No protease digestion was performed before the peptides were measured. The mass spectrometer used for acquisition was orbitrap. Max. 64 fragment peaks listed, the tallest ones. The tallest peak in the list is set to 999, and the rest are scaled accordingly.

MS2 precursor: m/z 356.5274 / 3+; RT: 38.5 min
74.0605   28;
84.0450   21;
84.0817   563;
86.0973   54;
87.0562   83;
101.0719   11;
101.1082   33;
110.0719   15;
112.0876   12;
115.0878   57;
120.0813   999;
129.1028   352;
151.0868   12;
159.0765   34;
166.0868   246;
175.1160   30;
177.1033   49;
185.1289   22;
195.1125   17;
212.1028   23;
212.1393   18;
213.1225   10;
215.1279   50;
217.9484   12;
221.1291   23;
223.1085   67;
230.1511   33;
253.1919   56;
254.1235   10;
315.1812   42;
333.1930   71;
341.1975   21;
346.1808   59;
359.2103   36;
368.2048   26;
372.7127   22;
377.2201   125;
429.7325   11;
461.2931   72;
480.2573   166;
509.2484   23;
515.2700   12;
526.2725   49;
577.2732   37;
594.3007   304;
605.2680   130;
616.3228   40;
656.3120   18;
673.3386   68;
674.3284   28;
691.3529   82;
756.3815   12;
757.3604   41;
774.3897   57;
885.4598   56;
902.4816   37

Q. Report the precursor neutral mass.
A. 1066.560 Da. Working: subtract the proton mass 1.00728 from the m/z, then multiply by 3.

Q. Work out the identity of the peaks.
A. 166.0868 y1 +F; 223.1085 y2 +G; 480.2573 y4 +RT; 594.3007 y5 +N; 691.3529 y6 +P; 346.1808 y6^2+; 230.1511 b2 +KT; 377.2201 b3 +F; 372.7127 b6^2+ +PNR; 902.4816 b8 +TG; 577.2732 y5-NH3; 673.3386 y6-H2O; 674.3284 y6-NH3; 212.1393 b2-H2O; 213.1225 b2-NH3; 359.2103 b3-H2O; 885.4598 b8-NH3; 101.1082 a1; 159.0765 internal TG; 212.1028 internal PN; 315.1812 internal RTG; 368.2048 internal PNR; 515.2700 internal FPNR; 526.2725 internal PNRTG; 74.0605 immonium T; 84.0817 immonium K-NH3; 87.0562 immonium N; 112.0876 immonium R-NH3; 120.0813 immonium F

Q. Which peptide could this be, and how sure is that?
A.
1. KTFPNRTGF (confidence 99%)

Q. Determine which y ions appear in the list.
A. y1, y2, y4, y5 and y6.